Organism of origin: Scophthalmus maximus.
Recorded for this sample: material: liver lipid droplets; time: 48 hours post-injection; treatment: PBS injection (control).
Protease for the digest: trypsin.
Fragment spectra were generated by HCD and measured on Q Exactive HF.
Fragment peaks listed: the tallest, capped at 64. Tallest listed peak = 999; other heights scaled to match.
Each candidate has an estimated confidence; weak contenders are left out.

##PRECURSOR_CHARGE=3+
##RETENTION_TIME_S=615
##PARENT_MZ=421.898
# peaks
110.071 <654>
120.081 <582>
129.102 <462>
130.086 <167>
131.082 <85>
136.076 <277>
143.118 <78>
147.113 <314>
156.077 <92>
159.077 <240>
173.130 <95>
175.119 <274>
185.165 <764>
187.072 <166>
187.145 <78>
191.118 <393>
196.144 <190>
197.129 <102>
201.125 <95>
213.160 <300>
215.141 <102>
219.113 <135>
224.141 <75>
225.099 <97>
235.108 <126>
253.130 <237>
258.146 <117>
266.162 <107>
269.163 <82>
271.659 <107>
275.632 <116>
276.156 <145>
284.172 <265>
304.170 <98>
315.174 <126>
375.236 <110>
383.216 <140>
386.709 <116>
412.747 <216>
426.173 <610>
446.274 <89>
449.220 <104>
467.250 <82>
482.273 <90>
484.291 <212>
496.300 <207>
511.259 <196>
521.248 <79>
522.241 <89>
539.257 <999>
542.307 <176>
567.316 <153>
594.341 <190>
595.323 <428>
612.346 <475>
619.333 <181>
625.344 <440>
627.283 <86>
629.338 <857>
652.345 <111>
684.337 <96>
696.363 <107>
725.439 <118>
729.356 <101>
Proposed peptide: HSSNLIQSLHK
Estimated probability: 0.99
Modifications: none | Molecular formula: C54H90N18O17 | Intensity explained: 39% | Backbone bonds with an ion: 7 of 10 | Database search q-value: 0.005 | Measured neutral mass: 1262.672 Da | Order not fixed by the main ion series: H1-S2, S3-N4, S8-L9
Fragment annotation:
110.071  immonium H
129.102  y1-H2O
130.086  y1-NH3
147.113  y1
225.099  b2
266.162  y2-H2O
284.172  y2
426.173  b4
484.291  y4
511.259  a5
521.248  b5-H2O
522.241  b5-NH3
539.257  b5
594.341  y5-H2O
595.323  y5-NH3
612.346  y5
652.345  b6
725.439  y6